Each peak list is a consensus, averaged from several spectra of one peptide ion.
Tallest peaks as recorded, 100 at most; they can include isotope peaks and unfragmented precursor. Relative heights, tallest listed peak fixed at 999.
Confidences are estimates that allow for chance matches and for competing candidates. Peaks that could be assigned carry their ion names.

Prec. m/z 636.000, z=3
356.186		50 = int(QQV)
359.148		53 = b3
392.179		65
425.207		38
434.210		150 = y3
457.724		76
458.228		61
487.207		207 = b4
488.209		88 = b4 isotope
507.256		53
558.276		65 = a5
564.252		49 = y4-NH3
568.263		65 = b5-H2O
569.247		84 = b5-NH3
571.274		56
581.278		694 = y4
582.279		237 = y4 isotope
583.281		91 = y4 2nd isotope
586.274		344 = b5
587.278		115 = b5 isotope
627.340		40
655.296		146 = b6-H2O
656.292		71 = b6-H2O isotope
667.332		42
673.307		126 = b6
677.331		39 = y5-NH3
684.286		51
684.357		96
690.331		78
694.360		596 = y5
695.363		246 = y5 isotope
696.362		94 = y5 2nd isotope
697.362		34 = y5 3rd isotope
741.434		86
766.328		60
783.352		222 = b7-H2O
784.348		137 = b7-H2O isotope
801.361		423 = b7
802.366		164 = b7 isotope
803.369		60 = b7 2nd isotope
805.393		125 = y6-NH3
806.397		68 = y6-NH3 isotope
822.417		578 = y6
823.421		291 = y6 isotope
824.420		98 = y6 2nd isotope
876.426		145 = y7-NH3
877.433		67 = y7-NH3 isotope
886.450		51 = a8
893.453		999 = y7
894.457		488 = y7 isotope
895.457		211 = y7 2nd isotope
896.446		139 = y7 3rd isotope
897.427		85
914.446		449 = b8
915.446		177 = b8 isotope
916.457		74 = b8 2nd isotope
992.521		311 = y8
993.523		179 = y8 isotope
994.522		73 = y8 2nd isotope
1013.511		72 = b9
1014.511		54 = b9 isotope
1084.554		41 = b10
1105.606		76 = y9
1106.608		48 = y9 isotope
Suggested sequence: TEQQVSQLVAQLFQMR
Confidence: 99%
Molecular formula: C82H136N24O26S | Order taken from the database: T1-Q3, Q14-R16

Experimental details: Origin (species): Zea mays. Fragmentation: CID.